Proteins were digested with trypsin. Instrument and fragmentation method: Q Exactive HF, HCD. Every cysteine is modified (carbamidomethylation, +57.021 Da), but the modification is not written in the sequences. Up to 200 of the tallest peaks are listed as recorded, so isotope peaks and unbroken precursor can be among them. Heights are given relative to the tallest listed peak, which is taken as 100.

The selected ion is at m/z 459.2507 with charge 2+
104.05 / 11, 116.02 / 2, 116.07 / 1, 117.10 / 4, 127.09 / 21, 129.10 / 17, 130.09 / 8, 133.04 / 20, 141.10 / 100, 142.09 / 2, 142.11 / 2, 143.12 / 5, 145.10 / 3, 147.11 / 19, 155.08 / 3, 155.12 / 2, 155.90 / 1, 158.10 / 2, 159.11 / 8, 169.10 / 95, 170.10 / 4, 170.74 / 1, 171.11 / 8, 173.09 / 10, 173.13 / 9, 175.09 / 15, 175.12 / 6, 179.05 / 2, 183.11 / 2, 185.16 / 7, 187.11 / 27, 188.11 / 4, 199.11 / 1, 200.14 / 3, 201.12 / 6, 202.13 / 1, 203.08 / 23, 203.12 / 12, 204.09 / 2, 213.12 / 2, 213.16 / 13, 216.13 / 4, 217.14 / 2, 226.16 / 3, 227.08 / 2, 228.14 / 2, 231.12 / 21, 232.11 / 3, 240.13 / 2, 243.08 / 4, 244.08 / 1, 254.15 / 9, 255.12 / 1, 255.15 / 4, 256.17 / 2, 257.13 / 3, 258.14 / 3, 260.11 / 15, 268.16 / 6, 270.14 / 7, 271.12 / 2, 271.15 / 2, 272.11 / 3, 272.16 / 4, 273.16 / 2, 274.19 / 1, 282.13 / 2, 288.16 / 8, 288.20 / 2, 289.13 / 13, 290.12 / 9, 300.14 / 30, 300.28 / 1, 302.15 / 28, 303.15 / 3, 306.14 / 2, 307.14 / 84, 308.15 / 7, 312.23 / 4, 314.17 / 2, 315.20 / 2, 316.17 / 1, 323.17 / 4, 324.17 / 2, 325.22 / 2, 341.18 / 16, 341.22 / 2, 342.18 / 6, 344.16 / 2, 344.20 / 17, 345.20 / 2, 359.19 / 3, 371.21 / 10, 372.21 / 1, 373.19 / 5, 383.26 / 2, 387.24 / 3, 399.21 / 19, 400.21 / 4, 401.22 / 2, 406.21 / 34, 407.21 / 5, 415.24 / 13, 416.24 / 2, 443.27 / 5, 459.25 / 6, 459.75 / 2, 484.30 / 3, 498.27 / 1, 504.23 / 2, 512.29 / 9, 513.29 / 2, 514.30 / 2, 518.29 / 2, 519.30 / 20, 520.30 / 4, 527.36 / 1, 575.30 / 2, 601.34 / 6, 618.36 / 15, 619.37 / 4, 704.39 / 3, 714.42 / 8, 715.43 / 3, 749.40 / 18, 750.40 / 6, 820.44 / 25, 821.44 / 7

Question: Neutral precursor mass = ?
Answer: 916.487 Da, obtained as 2 × (m/z − 1.00728).

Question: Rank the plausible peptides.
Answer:
- PAMVIVCK (confidence 0.99)

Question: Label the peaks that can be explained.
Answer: 147.11 (y(1)) | 307.14 (y(2)) | 406.21 (y(3)) | 519.30 (y(4)) | 618.36 (y(5)) | 749.40 (y(6)) | 820.44 (y(7)) | 169.10 (b(2)) | 300.14 (b(3)) | 399.21 (b(4)) | 512.29 (b(5)) | 129.10 (y(1)-18) | 130.09 (y(1)-17) | 289.13 (y(2)-18) | 290.12 (y(2)-17) | 601.34 (y(5)-17) | 282.13 (b(3)-18) | 141.10 (a(2)) | 371.21 (a(4)) | 484.30 (a(5)) | 459.25 (precursor^2+) | 175.09 (internal-AM-28) | 185.16 (internal-VI-28) | 203.08 (internal-AM) | 203.12 (internal-MV-28) | 213.16 (internal-VI) | 231.12 (internal-MV) | 232.11 (internal-VC-28) | 260.11 (internal-VC) | 302.15 (internal-AMV) | 312.23 (internal-VIV) | 344.20 (internal-MVI) | 373.19 (internal-IVC) | 415.24 (internal-AMVI) | 443.27 (internal-MVIV) | 104.05 (imm(M)) | 133.04 (imm(C(cam))) | 142.11 (a(2) isotope) | 170.10 (b(2) isotope) | 204.09 (internal-AM isotope) | 303.15 (internal-AMV isotope) | 308.15 (y(2) isotope) | 345.20 (internal-MVI isotope) | 372.21 (a(4) isotope) | 400.21 (b(4) isotope) | 407.21 (y(3) isotope) | 416.24 (internal-AMVI isotope) | 459.75 (precursor^2+ isotope) | 513.29 (b(5) isotope) | 520.30 (y(4) isotope) | 619.37 (y(5) isotope) | 750.40 (y(6) isotope) | 821.44 (y(7) isotope)

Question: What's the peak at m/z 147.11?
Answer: m/z 147.11 is y(1): the last residue (K), charge 1+.

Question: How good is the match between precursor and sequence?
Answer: The computed m/z is 459.2510; the error is therefore -0.6 ppm.

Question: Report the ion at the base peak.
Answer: Ion: a(2). m/z: 141.10. Corresponds to the first 2 residues (PA), charge 1+, minus CO.